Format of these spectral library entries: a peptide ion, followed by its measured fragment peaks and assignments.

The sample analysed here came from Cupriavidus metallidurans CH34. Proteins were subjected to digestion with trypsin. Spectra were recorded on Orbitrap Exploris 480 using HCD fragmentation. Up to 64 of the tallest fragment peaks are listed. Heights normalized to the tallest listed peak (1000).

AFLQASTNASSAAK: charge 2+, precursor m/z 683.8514
* 147.113 <100> y1
* 155.081 <71>
* 169.221 <49>
* 171.112 <41>
* 172.109 <74> internal QA-CO
* 175.118 <142>
* 187.073 <51>
* 191.118 <818> a2
* 200.103 <68> internal QA
* 203.042 <39>
* 215.137 <68>
* 216.097 <60> internal TN
* 218.151 <60> y2
* 219.112 <1000> b2
* 221.125 <51>
* 225.123 <100>
* 233.164 <119>
* 242.150 <396> internal LQ
* 244.165 <49>
* 289.186 <113> y3
* 313.187 <80> internal LQA
* 332.198 <196> b3
* 341.219 <87>
* 343.198 <142>
* 349.221 <64>
* 356.159 <53>
* 373.184 <52>
* 376.218 <104> y4
* 425.218 <56>
* 463.252 <184> y5
* 509.249 <173> y11-H2O^2
* 534.288 <128> y6
* 556.240 <114>
* 648.331 <197> y7
* 707.346 <48>
* 749.380 <193> y8
* 836.414 <611> y9
* 857.778 <46>
* 889.441 <65> y10-H2O
* 907.448 <851> y10
* 1004.500 <66>
* 1017.491 <47> y11-H2O
* 1018.478 <243> y11-NH3
* 1035.502 <275> y11
* 1148.592 <96> y12
P(correct): 99%